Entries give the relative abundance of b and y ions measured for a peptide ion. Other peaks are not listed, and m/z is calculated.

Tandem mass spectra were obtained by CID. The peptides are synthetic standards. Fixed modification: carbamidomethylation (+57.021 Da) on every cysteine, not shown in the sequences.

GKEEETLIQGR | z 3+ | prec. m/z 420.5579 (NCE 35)
-----
175.119: 20 [y1]
180.603: 60 [y3++]
186.124: 150 [b2]
232.140: 270 [y2]
237.145: 380 [y4++]
293.687: 140 [y5++]
315.166: 10 [b3]
337.653: 100 [b6++]
344.211: 120 [y6++]
360.199: 909 [y3]
394.195: 999 [b7++]
408.732: 170 [y7++]
444.209: 30 [b4]
450.737: 789 [b8++]
473.283: 959 [y4]
514.767: 340 [b9++]
537.775: 70 [y9++]
543.277: 30 [b10++]
573.251: 120 [b5]
586.367: 70 [y5]
601.822: 10 [y10++]
674.299: 150 [b6]
687.415: 10 [y6]
787.383: 320 [b7]
900.467: 30 [b8]
-----

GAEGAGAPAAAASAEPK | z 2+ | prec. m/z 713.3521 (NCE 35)
-----
244.166: 30 [y2]
315.130: 10 [b4]
386.167: 30 [b5]
443.188: 10 [b6]
456.743: 20 [y10++]
514.226: 130 [b7]
531.277: 40 [y5]
584.801: 30 [y14++]
602.314: 40 [y6]
649.323: 20 [y15++]
673.352: 50 [y7]
682.315: 20 [b9]
744.389: 40 [y8]
753.353: 20 [b10]
815.426: 10 [y9]
824.390: 20 [b11]
895.427: 20 [b12]
912.479: 999 [y10]
983.516: 90 [y11]
1040.537: 240 [y12]
1053.496: 10 [b14]
1111.574: 30 [y13]
1168.596: 20 [y14]
1182.539: 50 [b15]
-----

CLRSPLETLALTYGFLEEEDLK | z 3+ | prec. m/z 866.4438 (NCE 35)
-----
260.197: 40 [y2]
274.122: 20 [b2]
364.200: 20 [b6++]
375.224: 150 [y3]
381.679: 20 [y6++]
428.721: 40 [b7++]
430.223: 50 [b3]
438.221: 20 [y7++]
479.245: 60 [b8++]
504.266: 270 [y4]
511.756: 20 [y8++]
517.255: 30 [b4]
535.787: 100 [b9++]
540.266: 10 [y9++]
571.305: 430 [b10++]
614.308: 40 [b5]
621.798: 90 [y10++]
627.847: 260 [b11++]
633.309: 370 [y5]
672.322: 40 [y11++]
678.371: 450 [b12++]
727.392: 70 [b6]
728.864: 90 [y12++]
759.903: 220 [b13++]
762.352: 539 [y6]
764.383: 120 [y13++]
788.414: 450 [b14++]
820.924: 60 [y14++]
856.435: 50 [b7]
875.436: 200 [y7]
918.490: 320 [b16++]
935.970: 30 [y16++]
957.482: 60 [b8]
983.011: 629 [b17++]
992.512: 20 [y17++]
1022.504: 450 [y8]
1041.038: 40 [y18++]
1047.532: 509 [b18++]
1070.566: 90 [b9]
1079.526: 999 [y9]
1084.554: 70 [y19++]
1112.054: 659 [b19++]
1141.603: 110 [b10]
1162.605: 40 [y20++]
1169.567: 270 [b20++]
1219.147: 50 [y21++]
1226.109: 779 [b21++]
1242.589: 270 [y10]
1254.688: 100 [b11]
1343.637: 130 [y11]
1355.735: 50 [b12]
1456.721: 30 [y12]
1518.798: 20 [b13]
1527.758: 30 [y13]
-----

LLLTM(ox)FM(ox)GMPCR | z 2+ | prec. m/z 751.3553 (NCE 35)
-----
227.175: 30 [b2]
335.150: 20 [y2]
340.259: 30 [b3]
432.202: 999 [y3]
441.307: 20 [b4]
457.688: 10 [y7++]
531.205: 30 [y8++]
563.243: 60 [y4]
581.729: 150 [y9++]
588.343: 40 [b5]
620.264: 250 [y5]
638.271: 350 [y10++]
694.813: 60 [y11++]
735.411: 100 [b6]
767.300: 80 [y6]
882.446: 100 [b7]
914.368: 190 [y7]
939.468: 50 [b8]
1061.404: 120 [y8]
1070.508: 649 [b9]
1162.451: 190 [y9]
1167.561: 10 [b10]
1275.535: 50 [y10]
1327.592: 30 [b11]
-----

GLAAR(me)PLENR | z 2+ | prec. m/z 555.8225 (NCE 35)
-----
171.113: 20 [b2]
175.119: 50 [y1]
242.150: 70 [b3]
289.162: 579 [y2]
290.682: 30 [b6++]
313.187: 40 [b4]
314.674: 20 [y5++]
399.733: 20 [y6++]
411.745: 20 [b8++]
418.204: 20 [y3]
435.251: 40 [y7++]
468.767: 20 [b9++]
470.770: 30 [y8++]
483.304: 120 [b5]
527.312: 140 [y9++]
531.289: 50 [y4]
628.341: 390 [y5]
693.441: 60 [b7]
822.483: 999 [b8]
936.526: 140 [b9]
-----

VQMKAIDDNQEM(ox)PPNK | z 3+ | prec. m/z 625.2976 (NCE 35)
-----
228.134: 180 [b2]
261.156: 20 [y2]
301.652: 10 [y5++]
358.208: 40 [y3]
359.175: 50 [b3]
366.173: 30 [y6++]
393.713: 10 [b7++]
430.203: 110 [y7++]
451.226: 40 [b8++]
455.261: 759 [y4]
487.270: 90 [b4]
508.247: 120 [b9++]
544.737: 50 [y9++]
558.307: 80 [b5]
572.277: 569 [b10++]
602.297: 609 [y5]
636.798: 160 [b11++]
658.793: 50 [y11++]
671.391: 180 [b6]
694.312: 40 [y12++]
710.316: 519 [b12++]
731.339: 709 [y6]
758.359: 100 [y13++]
786.418: 120 [b7]
807.369: 50 [b14++]
823.879: 999 [y14++]
859.398: 130 [y7]
864.390: 150 [b15++]
887.909: 50 [y15++]
901.445: 90 [b8]
973.441: 40 [y8]
1015.488: 90 [b9]
1088.468: 10 [y9]
1143.546: 30 [b10]
-----

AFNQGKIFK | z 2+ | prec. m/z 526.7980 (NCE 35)
-----
219.113: 160 [b2]
294.181: 310 [y2]
296.694: 10 [y5++]
333.156: 70 [b3]
360.724: 30 [y6++]
380.211: 30 [b7++]
407.265: 260 [y3]
417.745: 999 [y7++]
453.745: 40 [b8++]
461.214: 110 [b4]
491.279: 450 [y8++]
518.236: 669 [b5]
535.360: 50 [y4]
592.382: 609 [y5]
646.331: 100 [b6]
720.440: 270 [y6]
759.415: 310 [b7]
834.483: 759 [y7]
906.483: 300 [b8]
981.552: 10 [y8]
-----

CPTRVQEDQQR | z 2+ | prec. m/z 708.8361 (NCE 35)
-----
303.178: 90 [y2]
338.156: 30 [y5++]
359.138: 30 [b3]
431.236: 629 [y3]
493.722: 70 [b8++]
515.240: 60 [b4]
546.263: 270 [y4]
580.294: 120 [y9++]
614.308: 70 [b5]
621.780: 50 [b10++]
628.821: 50 [y10++]
742.366: 90 [b6]
803.364: 70 [y6]
871.409: 220 [b7]
902.433: 130 [y7]
986.436: 999 [b8]
1058.534: 20 [y8]
1114.495: 160 [b9]
1242.553: 100 [b10]
-----

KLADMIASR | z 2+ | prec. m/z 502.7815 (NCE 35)
-----
175.119: 30 [y1]
242.186: 60 [b2]
262.151: 30 [y2]
313.223: 40 [b3]
333.188: 110 [y3]
382.192: 10 [y7++]
428.250: 200 [b4]
446.272: 140 [y4]
559.291: 30 [b5]
577.313: 430 [y5]
672.375: 50 [b6]
692.340: 260 [y6]
743.412: 30 [b7]
763.377: 999 [y7]
830.444: 30 [b8]
876.461: 789 [y8]
-----

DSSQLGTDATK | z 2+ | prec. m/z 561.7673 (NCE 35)
-----
203.066: 30 [b2]
248.160: 40 [y2]
290.098: 10 [b3]
319.198: 40 [y3]
417.222: 30 [y8++]
418.157: 110 [b4]
434.225: 120 [y4]
460.738: 290 [y9++]
504.254: 40 [y10++]
531.241: 519 [b5]
535.272: 200 [y5]
588.262: 40 [b6]
592.294: 999 [y6]
689.310: 60 [b7]
705.378: 440 [y7]
804.337: 30 [b8]
833.436: 100 [y8]
875.374: 50 [b9]
920.468: 110 [y9]
976.422: 80 [b10]
-----